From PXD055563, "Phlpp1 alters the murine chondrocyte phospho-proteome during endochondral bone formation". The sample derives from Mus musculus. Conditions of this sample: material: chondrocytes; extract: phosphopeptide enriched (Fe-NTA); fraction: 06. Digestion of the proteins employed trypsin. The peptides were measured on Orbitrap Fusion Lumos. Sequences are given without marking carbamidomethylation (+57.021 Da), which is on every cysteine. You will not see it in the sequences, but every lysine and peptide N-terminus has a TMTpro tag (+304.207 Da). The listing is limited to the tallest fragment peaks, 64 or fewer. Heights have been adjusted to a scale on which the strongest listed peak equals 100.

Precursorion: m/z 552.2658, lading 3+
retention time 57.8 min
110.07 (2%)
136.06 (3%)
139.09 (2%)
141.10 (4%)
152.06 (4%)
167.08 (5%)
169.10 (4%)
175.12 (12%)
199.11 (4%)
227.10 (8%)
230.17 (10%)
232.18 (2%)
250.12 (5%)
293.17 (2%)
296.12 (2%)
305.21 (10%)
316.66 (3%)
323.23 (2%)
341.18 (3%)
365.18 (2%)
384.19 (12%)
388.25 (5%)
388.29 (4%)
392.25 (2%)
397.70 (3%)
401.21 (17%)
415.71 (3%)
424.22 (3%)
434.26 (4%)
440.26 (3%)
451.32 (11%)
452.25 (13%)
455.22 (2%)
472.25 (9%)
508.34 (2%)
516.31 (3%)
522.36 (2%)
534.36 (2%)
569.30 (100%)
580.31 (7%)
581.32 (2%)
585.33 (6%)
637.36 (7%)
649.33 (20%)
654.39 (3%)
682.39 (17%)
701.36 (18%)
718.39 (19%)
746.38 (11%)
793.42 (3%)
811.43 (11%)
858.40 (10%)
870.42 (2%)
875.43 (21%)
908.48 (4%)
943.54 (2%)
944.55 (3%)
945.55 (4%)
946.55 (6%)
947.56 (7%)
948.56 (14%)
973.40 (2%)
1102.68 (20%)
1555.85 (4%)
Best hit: M(+15.99)QS(+79.97)PELPAPER
Reliability: confident, 99%
Other possibilities: none close
Mods: oxidation on M1 and phosphorylation on S3
Precursor mass error: -0.1 ppm
Organism: Mus musculus
Measured neutral mass: 1653.776 Da
Residues whose order the peaks leave open: P9-E10
What each peak is: 569.30 y5, 875.43 b5-H3PO4, 649.33 b3-H3PO4, 401.21 y3, 682.39 y6, 452.25 b1, 175.12 y1, 384.19 y3-NH3, 811.43 y7, 746.38 b4-H3PO4, 305.21 whole tag, 472.25 y4, 227.10 internal PE, 580.31 b2, 908.48 y8, 141.10 internal PA-CO, 169.10 internal PA, 199.11 internal PE-CO, 516.31 b2-CH4SO, 397.70 y7-NH3^2, 793.42 y7-H2O, 973.40 b5, 455.22 y4-NH3